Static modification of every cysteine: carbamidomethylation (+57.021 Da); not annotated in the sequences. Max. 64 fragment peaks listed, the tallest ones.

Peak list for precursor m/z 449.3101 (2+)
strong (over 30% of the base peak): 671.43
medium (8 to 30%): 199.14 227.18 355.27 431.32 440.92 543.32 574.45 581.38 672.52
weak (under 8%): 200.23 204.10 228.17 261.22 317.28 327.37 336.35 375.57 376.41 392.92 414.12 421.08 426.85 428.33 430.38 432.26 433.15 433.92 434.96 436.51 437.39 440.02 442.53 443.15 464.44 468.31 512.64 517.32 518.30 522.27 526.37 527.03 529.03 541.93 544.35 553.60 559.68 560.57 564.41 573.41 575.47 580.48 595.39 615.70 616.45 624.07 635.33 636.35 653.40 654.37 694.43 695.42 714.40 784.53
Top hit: LLKLVSPK
Conf.: confident
Modifications: none | Monoisotopic mass: 896.6059 Da | Precursor mass error: -0.3 ppm | Bonds covered: 4 of 7 | Stretches of unproven order: V5-K8
Fragment assignments: 543.32 = y5, 671.43 = y6, 784.53 = y7, 227.18 = b2, 355.27 = b3, 468.31 = b4, 526.37 = y5-NH3, 636.35 = b6-H2O, 199.14 = a2, 544.35 = y5 isotope, 672.52 = y6 isotope

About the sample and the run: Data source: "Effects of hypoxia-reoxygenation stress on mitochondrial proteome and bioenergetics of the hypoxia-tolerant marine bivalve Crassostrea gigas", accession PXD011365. organism=Magallana gigas. Conditions of this sample: material: gill mitochondria; extract: phosphoprotein-enriched mitochondrial proteins. The digest was prepared with trypsin. MS2 resolution: low (0.5 m/z tolerance).